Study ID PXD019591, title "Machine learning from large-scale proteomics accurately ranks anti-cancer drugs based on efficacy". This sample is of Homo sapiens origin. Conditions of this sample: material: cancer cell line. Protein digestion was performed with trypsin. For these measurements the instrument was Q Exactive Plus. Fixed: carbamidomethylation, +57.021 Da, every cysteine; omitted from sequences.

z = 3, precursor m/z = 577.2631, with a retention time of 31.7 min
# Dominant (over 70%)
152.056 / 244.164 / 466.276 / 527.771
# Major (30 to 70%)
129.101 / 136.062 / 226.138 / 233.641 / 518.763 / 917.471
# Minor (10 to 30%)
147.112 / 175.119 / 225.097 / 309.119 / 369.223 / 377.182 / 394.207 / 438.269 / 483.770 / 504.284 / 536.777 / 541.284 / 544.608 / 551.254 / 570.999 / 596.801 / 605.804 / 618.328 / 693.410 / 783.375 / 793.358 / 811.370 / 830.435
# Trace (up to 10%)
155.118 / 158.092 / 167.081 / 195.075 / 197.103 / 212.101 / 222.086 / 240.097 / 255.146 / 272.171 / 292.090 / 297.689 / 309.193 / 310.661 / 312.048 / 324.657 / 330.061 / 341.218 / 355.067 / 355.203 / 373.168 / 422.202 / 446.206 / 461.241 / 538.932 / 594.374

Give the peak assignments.
158.092 -> y1-NH3; 175.119 -> y1; 212.101 -> a2; 222.086 -> b2-H2O; 233.641 -> y4++; 240.097 -> b2; 255.146 -> y2-NH3; 272.171 -> y2; 297.689 -> y5++; 309.119 -> b3-H3PO4; 355.203 -> y6++; 369.223 -> y3; 373.168 -> int(EDK); 422.202 -> b4-H3PO4; 466.276 -> y4; 483.770 -> y8++; 541.284 -> y9++; 544.608 -> parent-H3PO4+++; 594.374 -> y5; 596.801 -> y10-H2O++; 605.804 -> y10++

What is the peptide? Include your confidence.
[-17.0265]-QQS[+79.9663]IEDKEDKPPPR, 99%

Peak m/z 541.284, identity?
m/z 541.284 is identified as y9++, representing the last 9 residues (DKEDKPPPR), charge 2+.